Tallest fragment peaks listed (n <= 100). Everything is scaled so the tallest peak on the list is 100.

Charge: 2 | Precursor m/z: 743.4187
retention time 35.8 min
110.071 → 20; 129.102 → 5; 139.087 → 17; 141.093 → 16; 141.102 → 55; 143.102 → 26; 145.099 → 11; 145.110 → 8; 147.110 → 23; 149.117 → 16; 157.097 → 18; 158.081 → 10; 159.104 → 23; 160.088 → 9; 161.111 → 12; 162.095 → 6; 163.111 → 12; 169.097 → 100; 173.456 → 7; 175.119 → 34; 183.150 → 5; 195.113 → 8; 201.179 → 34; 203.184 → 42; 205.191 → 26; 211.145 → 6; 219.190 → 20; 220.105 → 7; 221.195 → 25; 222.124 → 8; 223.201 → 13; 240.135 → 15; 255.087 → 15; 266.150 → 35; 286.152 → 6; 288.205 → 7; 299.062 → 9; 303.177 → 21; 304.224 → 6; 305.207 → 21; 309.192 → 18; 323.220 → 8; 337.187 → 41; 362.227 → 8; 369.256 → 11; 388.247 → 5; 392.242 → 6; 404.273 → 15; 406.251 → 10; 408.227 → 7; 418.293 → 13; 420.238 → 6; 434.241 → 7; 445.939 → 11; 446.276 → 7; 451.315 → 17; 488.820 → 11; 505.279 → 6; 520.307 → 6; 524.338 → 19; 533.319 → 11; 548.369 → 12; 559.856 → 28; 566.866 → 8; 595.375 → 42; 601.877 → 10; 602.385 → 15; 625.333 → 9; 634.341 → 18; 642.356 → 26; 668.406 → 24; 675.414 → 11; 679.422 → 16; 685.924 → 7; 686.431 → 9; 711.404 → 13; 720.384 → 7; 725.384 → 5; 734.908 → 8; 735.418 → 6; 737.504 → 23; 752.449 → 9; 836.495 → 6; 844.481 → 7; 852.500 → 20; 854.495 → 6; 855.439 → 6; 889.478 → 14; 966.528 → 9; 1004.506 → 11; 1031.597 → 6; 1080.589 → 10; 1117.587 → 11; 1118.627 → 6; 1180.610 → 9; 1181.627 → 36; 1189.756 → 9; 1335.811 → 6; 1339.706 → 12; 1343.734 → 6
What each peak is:
- y1, 175.119
- y2, 303.177
- y5, 642.356
- y7, 852.500
- y8, 966.528
- y9, 1080.589
- b2, 520.307
- b3, 634.341
- b5, 844.481
- y2-NH3, 286.152
- y5-NH3, 625.333
- precursor-NH3^2, 734.908
Peptide call: [+304.2054]-TNNPLPLEQR
Certainty: 0.90
Close rivals: -
Mods: an iTRAQ 8-plex tag on the N-terminus | Chemical formula: C57[13C]7H108N19[15N]O20 | Calculated monoisotopic mass: 1484.8254 Da | Precursor error: -1.7 ppm | Matched intensity: 12% | Bond coverage: 6 of 9 | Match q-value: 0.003 | Measured neutral mass: 1484.823 Da

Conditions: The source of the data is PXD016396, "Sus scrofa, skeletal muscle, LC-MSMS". The sample originates from Sus scrofa domesticus. Sample details: run type: fraction series; strain: Duroc x Landrace x Large White crossbred; material: longissimus dorsi skeletal muscle; multiplexed diets: control (1.31% lysine), lysine deficiency (0.83% lysine), lysine rescue, pooled reference; fraction: 14. Protein cleavage by trypsin. Measured on Orbitrap Fusion (HCD).